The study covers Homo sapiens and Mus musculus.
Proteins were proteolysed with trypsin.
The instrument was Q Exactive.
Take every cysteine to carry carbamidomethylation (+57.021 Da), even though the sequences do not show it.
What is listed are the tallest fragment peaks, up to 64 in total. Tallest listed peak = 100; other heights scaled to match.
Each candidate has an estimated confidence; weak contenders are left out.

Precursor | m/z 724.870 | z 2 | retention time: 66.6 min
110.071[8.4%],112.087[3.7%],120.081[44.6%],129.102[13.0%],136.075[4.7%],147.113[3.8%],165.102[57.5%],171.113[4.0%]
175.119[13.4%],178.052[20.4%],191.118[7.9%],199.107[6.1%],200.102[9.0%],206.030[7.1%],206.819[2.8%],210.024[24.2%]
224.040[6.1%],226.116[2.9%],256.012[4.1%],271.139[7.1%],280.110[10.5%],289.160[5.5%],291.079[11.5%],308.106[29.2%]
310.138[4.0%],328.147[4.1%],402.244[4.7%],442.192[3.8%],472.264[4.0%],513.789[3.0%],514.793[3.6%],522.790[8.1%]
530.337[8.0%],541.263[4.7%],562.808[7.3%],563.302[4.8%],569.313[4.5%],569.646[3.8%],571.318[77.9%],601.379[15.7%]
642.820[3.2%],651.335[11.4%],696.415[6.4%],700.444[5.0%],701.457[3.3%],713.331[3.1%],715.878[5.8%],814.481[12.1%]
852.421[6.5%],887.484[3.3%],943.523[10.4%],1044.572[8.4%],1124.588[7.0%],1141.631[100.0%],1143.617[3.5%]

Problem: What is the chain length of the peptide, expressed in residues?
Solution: 12 residues in total.

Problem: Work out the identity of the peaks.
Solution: imm(R-NH3) = 112.087, imm(F) = 120.081, internal VA = 171.113, y1 = 175.119, internal PT = 199.107, a2 = 280.110, y2 = 289.160, b2 = 308.106, internal PTE-H2O = 310.138, internal PTE = 328.147, y3 = 402.244, internal PTEN = 442.192, y8 2+ = 472.264, y9-H2O 2+ = 513.789, y9 2+ = 522.790, y4 = 530.337, internal PTENV = 541.263, y10-NH3 2+ = 562.808, y10 2+ = 571.318, y5 = 601.379, y11-NH3 2+ = 642.820, y11 2+ = 651.335, y6 = 700.444, y7 = 814.481, y8 = 943.523, y9 = 1044.572, y10-NH3 = 1124.588, y10 = 1141.631

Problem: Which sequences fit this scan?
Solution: FCPTENVAKINR
Probability: 0.99

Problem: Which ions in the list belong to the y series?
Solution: y1, y2, y3, y4, y5, y6, y7, y8, y9, y10 and y11.

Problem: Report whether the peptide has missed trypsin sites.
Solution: The chain stayed uncut after K9, which makes 1.